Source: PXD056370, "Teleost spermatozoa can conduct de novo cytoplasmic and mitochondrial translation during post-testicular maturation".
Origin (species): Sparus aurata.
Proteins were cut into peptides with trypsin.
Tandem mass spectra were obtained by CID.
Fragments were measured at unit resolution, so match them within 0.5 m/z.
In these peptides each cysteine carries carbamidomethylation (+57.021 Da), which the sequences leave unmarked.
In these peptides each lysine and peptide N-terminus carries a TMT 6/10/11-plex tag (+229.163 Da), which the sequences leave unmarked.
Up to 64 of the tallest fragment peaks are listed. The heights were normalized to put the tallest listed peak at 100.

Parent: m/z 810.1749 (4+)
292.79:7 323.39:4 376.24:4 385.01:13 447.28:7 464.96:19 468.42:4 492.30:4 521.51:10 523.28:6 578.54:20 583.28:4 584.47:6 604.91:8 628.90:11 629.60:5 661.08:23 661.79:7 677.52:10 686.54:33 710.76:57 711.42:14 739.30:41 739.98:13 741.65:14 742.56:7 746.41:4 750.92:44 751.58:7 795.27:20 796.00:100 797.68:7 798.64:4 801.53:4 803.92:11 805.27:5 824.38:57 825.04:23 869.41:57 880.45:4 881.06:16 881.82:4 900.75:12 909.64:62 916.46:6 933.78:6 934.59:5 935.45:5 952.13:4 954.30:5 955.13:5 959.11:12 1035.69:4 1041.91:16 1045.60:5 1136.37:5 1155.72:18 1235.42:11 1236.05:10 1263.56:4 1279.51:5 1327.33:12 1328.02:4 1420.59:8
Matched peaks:
376.24 → y(1) +K
447.28 → y(2) +A
584.47 → y(3) +H
292.79 → y(3)^2
385.01 → y(5)^2 +AI
464.96 → y(6)^2 +C
521.51 → y(7)^2 +L
578.54 → y(8)^2 +N
628.90 → y(9)^2 +T
686.54 → y(10)^2 +D
750.92 → y(11)^2 +E
824.38 → y(12)^2 +F
881.06 → y(13)^2 +L
909.64 → y(14)^2 +G
959.11 → y(15)^2 +V
1045.60 → b(8)
1420.59 → b(11) +YLV
739.30 → b(12)^2 +G
796.00 → b(13)^2 +L
869.41 → b(14)^2 +F
1235.42 → b(20)^2
900.75 → y(14)-H2O^2
1155.72 → y(8) or b(19)^2
Best match: ALQESSEAYLVGLFEDTNLCAIHAK - 99%
Modified residues: only the fixed ones | Calculated mass: 3236.6793 Da | Mass error: -2.7 ppm | Bond coverage: 15 of 24 | Protein: Core Histone H2A/H2B/H3 domain-containing protein (A0A671TM75) | Termini: one end was not made by the enzyme | Order taken from the database: A1-A8, Y9-L10, A21-I22